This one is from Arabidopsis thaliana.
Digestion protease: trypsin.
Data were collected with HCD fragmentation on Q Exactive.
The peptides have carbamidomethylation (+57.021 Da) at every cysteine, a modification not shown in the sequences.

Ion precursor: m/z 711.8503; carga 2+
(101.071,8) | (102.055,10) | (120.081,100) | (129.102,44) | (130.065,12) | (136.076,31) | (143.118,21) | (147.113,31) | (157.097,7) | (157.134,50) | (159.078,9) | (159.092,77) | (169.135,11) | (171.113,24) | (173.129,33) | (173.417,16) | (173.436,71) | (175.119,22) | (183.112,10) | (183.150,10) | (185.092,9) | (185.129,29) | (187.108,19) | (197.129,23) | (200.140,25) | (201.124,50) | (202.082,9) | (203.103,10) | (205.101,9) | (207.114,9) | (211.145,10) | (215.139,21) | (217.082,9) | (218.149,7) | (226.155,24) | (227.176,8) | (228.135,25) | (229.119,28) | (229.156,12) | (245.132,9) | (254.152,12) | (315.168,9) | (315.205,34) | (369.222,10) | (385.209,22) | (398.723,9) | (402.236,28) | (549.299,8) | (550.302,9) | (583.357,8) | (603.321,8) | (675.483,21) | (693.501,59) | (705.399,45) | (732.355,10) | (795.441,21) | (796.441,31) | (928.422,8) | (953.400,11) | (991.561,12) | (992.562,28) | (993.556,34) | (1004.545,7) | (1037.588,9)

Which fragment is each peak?
y1 +K 147.113, y2 +A 218.149, y3 +P 315.205, y4 +S 402.236, y5 +F 549.299, y7 +GV 705.399, y9 +WI 1004.545, y1-H2O 129.102, y2-H2O 200.140, y2-NH3 201.124, y4-NH3 385.209, F immonium 120.081, W immonium 159.092

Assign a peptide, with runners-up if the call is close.
TSDDWIGVFSPAK
Estimated probability: 0.99

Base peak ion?
The identity of the m/z 120.081 peak is F immonium: the immonium ion of phenylalanine.

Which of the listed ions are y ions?
y1, y2, y3, y4, y5, y7 and y9.